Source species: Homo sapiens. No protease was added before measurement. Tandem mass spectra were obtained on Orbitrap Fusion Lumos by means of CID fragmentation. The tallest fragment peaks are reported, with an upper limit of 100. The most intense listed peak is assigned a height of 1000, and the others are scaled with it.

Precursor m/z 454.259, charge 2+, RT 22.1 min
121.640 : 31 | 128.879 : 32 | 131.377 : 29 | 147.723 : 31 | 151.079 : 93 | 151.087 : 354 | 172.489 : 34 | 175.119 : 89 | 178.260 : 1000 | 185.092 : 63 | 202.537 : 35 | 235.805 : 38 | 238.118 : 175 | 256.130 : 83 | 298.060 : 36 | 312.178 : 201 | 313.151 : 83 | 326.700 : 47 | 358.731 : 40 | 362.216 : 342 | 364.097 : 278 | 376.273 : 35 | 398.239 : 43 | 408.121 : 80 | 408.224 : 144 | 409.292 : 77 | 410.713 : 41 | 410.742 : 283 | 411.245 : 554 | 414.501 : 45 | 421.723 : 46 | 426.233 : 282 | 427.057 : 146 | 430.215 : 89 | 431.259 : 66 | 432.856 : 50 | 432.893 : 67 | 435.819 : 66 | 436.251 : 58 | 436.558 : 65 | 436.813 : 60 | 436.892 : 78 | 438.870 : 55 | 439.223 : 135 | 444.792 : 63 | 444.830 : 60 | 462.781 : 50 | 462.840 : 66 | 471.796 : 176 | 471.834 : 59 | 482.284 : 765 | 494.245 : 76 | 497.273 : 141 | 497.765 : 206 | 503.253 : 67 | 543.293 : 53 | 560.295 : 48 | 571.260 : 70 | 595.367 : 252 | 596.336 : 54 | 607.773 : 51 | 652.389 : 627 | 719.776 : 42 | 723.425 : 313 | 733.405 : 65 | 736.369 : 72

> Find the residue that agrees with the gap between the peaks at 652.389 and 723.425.
They sit 71.036 apart, and that matches alanine (A) (residue mass 71.037).

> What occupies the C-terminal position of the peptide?
Arginine [R].

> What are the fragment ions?
y1+ +R at 175.119 | y2+ +H at 312.178 | y3+ +V at 411.245 | y4+ +A at 482.284 | y5+ +L at 595.367 | y6+ +G at 652.389 | y6++ at 326.700 | y7+ +A at 723.425 | y7++ at 362.216 | y8++ +P at 410.742 | b2+ +SP at 185.092 | b3+ +A at 256.130 | b4+ +G at 313.151 | b5+ +L at 426.233 | b6+ +A at 497.273 | b7+ +V at 596.336 | b8+ +H at 733.405 | b3-H2O+ at 238.118 | b5-H2O+ at 408.224 | a5+ at 398.239

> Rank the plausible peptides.
SPAGLAVHR
Estimated probability: 99%

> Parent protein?
Headcase protein homolog (HECA, Q9UBI9), residues 325 to 333.

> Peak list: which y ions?
y1, y2, y3, y4, y5, y6, y7 and y8.

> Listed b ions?
b2, b3, b4, b5, b6, b7 and b8.

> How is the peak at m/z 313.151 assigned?
The ion observed at m/z 313.151 is b4+. It represents the first 4 residues (SPAG), charge 1+.